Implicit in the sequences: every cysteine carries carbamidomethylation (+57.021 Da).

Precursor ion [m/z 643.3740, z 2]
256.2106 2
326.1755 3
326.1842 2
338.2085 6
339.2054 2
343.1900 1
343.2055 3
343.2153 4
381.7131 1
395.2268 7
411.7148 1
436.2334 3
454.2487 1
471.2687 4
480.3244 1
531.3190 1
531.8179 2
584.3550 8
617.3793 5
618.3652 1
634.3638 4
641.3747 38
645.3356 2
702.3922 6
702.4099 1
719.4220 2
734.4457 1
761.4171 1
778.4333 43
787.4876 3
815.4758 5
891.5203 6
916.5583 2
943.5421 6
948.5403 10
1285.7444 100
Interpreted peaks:
- y3-NH3, 326.1842
- b3, 338.2085
- int. LQP, 339.2054
- b7-NH3 2+, 343.1900
- y3, 343.2055
- b4, 395.2268
- int. HGLQ, 436.2334
- y4-NH3, 454.2487
- y4, 471.2687
- y10 2+, 531.3190
- y10 2+ isotope, 531.8179
- y5, 584.3550
- precursor-H2O 2+, 634.3638
- y6, 641.3747
- b7, 702.3922
- y7-NH3, 761.4171
- y7, 778.4333
- a8, 787.4876
- b8, 815.4758
- y8, 891.5203
- b9, 943.5421
- y9, 948.5403
- precursor, 1285.7444
Assignment: (pyro)-QILGIHGLQPAR
Conf.: near certain
PTMs: cyclisation to pyroglutamate on the N-terminus; Molecular formula: C58H96N18O15; Calculated mass: 1284.7303 Da; Precursor mass error: +2.5 ppm; Bonds covered: 8 of 11; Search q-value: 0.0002

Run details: The digest was prepared with trypsin. The data come from timsTOF Pro.